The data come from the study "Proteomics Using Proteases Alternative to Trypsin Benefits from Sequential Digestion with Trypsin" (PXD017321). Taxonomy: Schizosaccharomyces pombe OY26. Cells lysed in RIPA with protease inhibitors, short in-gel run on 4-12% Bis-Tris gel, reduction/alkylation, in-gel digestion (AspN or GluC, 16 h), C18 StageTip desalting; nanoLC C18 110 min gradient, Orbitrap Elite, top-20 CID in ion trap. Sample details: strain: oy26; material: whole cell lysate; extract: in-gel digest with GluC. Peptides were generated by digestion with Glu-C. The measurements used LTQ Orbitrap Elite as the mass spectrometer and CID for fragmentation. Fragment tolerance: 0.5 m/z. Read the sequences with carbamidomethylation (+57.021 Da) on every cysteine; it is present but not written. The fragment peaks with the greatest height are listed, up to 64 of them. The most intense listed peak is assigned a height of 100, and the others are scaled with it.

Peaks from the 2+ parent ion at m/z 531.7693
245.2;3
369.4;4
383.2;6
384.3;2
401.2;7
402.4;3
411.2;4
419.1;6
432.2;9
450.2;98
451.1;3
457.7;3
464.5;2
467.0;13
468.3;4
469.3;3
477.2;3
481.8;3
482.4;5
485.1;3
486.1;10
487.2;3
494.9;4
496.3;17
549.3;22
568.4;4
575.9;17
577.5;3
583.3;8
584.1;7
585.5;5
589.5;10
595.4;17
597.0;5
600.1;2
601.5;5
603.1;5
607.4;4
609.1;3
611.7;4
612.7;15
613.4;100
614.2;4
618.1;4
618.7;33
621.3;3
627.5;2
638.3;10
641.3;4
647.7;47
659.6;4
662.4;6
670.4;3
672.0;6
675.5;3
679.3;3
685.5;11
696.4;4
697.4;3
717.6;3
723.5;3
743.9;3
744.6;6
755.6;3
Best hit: ADITLVGTGSE (prob. 0.90)
Mods: none
Formula: C44H75N11O19
Precursor error: -0.0 ppm
Matched intensity: 47%
Bond coverage: 4 of 10
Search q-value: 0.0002
Source protein: Probable transketolase (SPBC2G5.05, Q9URM2)
Residues: 558-568
Protein's organism: Schizosaccharomyces pombe
Measured neutral mass: 1061.524 Da
Residues whose order the peaks leave open: A1-T4, T8-E11
Fragment assignments: {"b6": 613.4, "y5": 450.2, "y6": 549.3, "b6-H2O": 595.4, "b5-H2O": 496.3, "y5-H2O": 432.2, "b4": 401.2, "y7": 662.4, "b4-H2O": 383.2, "b6 iso1": 614.2, "y5 iso1": 451.1, "b7": 670.4}